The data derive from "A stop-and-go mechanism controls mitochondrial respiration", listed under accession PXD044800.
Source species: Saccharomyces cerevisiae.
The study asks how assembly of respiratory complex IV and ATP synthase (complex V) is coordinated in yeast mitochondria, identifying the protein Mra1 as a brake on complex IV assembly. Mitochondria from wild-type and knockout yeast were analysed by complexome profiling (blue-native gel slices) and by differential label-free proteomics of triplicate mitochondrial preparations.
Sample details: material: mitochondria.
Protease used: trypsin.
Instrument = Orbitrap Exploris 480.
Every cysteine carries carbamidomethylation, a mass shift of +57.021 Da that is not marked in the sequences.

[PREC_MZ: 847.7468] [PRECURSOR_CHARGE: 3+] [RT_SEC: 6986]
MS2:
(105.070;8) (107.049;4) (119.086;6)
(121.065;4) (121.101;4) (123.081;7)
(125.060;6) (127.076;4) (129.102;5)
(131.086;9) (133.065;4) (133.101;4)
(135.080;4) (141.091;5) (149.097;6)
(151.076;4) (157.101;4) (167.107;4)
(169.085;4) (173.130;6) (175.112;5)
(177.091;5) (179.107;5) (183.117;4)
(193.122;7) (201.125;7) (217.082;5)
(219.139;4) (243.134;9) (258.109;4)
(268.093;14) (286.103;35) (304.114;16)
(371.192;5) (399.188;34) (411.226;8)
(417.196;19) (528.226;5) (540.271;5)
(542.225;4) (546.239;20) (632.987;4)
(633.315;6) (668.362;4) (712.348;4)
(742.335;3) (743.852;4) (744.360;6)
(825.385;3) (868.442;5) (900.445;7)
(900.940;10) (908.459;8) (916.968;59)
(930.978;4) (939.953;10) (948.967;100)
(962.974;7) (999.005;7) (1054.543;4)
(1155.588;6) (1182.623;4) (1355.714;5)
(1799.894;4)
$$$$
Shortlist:
1. (fo)-STSIEVPPM(ox)AESLTEGSLKEYTK (80%)
2. other (20%)
Precursor neutral mass: 2540.219 Da
Labelled peaks:
129.102,y1-H2O
173.130,int(SI-CO)
201.125,int(SI)
217.082,b2
243.134,int(IE)
286.103,b3-H2O
304.114,b3
399.188,b4-H2O
411.226,y3
417.196,b4
528.226,b5-H2O
540.271,y4
542.225,int(PPM(ox)AE)
546.239,b5
668.362,y5
868.442,y16-CH4SO²⁺
900.445,y16²⁺
900.940,y16²⁺+i
908.459,y8-NH3
916.968,y17-CH4SO²⁺
939.953,y17-H2O²⁺
948.967,y17²⁺
1054.543,y9
1155.588,y10
1355.714,y12
1799.894,y16